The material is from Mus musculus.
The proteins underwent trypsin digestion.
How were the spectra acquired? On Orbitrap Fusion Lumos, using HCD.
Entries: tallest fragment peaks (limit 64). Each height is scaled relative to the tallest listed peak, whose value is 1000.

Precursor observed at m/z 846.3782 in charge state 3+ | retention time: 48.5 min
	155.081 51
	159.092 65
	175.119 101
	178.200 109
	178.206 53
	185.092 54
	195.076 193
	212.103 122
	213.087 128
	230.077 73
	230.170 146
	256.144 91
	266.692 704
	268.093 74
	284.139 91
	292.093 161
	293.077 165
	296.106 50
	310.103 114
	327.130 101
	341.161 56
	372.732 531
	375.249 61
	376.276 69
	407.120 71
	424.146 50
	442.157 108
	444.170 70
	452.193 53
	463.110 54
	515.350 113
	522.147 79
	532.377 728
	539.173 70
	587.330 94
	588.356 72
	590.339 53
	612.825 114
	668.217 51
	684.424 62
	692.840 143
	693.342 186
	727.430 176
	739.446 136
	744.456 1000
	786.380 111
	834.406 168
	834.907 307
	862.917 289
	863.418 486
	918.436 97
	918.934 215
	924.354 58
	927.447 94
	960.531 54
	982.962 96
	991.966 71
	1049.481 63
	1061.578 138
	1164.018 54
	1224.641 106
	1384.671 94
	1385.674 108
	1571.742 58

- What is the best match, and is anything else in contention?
  NPDNDEQGPWC(+57.02)YTTDPDK(+229.16)R
Chance of being right: 0.99

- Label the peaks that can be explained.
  {"GP internal": 155.081, "Imm-W": 159.092, "y1": 175.119, "PD-CO internal": 185.092, "b2-NH3": 195.076, "b2": 212.103, "PD internal": 213.087, "DN internal": 230.077, "intact tag": 230.170, "PW-CO internal": 256.144, "y2++": 266.692, "PW internal": 284.139, "b3-NH3": 310.103, "b3": 327.130, "GPW internal": 341.161, "y4++": 372.732, "b4-NH3": 424.146, "PDND internal": 442.157, "PWC(+57.02) internal": 444.170, "y2-NH3": 515.350, "y2": 532.377, "b5-NH3": 539.173, "y8++": 612.825, "b6-NH3": 668.217, "y9++": 692.840, "y9++ M+1": 693.342, "y4-NH3": 727.430, "y4": 744.456, "y11++": 834.406, "y11++ M+1": 834.907, "y12++": 862.917, "y12++ M+1": 863.418, "y13-NH3++": 918.436, "y6": 960.531, "y14-NH3++": 982.962, "y7": 1061.578, "y8": 1224.641, "y9": 1384.671, "y9 M+1": 1385.674}

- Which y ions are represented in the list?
  y1, y2, y4, y6, y7, y8, y9, y11 and y12.

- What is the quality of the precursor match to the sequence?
  The deviation from the calculated m/z of 846.3782 is 0.0 ppm.

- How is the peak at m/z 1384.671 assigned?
  m/z 1384.671 is y9: the last 9 residues (CYTTDPDKR), charge 1+.

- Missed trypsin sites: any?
  1, C-terminal to K18.